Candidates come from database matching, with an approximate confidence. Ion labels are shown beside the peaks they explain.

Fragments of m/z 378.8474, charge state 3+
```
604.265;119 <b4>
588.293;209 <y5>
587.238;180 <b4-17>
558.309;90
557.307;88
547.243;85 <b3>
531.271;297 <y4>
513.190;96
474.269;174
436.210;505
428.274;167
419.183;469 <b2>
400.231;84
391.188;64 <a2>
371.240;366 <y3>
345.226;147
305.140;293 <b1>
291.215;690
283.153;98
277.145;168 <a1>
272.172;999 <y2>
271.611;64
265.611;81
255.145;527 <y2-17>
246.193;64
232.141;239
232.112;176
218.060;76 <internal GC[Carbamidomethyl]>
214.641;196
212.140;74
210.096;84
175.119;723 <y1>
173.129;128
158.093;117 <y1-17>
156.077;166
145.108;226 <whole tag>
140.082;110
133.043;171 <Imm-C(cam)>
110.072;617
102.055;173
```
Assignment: [iTRAQ4plex]-C[Carbamidomethyl]NQGC[Carbamidomethyl]VPR [high, 99%]
PTMs: an iTRAQ 4-plex tag on the N-terminus, carbamidomethylation on C1 and carbamidomethylation on C5
Monoisotopic mass: 1133.5192 Da
Precursor error: +1.0 ppm
Matched intensity: 54%
Cleavages seen: 7 of 7
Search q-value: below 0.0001
Source protein: CUB and zona pellucida-like domain-containing protein 1 (Cuzd1, P70412)
Protein's organism: Mus musculus
Stretches of unproven order: none

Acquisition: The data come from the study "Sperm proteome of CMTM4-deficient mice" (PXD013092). The analysed material came from Mus musculus. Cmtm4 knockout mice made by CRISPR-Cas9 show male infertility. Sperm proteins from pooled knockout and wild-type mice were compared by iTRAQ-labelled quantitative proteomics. Sample conditions: material: sperm; itraq mix: Cmtm4 knockout and wild type. The digesting enzyme was trypsin. Instrument for these spectra: Q Exactive.